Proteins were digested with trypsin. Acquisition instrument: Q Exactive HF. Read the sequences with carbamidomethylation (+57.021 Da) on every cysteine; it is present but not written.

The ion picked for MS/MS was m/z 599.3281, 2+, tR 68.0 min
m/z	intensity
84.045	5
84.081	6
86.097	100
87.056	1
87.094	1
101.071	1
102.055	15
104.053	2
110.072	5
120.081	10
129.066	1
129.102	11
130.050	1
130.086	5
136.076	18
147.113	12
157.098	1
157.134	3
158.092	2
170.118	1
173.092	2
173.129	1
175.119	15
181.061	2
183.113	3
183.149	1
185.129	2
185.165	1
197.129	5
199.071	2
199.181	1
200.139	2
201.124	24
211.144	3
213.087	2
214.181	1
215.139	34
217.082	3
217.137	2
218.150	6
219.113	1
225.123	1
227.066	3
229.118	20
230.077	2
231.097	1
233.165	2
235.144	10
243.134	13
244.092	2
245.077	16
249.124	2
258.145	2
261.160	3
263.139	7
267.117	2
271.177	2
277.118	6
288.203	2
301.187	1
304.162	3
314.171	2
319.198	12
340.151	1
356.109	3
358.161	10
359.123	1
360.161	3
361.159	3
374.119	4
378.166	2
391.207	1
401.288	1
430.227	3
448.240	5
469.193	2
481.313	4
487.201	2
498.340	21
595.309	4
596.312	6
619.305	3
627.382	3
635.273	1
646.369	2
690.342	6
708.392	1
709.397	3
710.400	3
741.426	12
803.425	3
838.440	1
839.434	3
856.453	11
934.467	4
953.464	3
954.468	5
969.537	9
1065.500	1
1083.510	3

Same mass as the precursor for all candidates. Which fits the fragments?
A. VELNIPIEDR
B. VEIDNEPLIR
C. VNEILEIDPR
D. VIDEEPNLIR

B, peptide VEIDNEPLIR.

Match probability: 99%
Peaks accounted for:
175.119 → y1
288.203 → y2
401.288 → y3
498.340 → y4
627.382 → y5
741.426 → y6
856.453 → y7
969.537 → y8
229.118 → b2
158.092 → y1-NH3
271.177 → y2-NH3
481.313 → y4-NH3
838.440 → y7-H2O
839.434 → y7-NH3
201.124 → a2
359.123 → internal DNE
84.045 → imm(E-H2O)
86.097 → imm(L/I)
87.056 → imm(N)
102.055 → imm(E)
Further peaks fit a co-eluting peptide: IEDELFETAK (2+), giving y1 147.113, y2 218.150, b2 243.134, y3 319.198, b3 358.161, y4 448.240, b4 487.201, y5 595.309, y6 708.392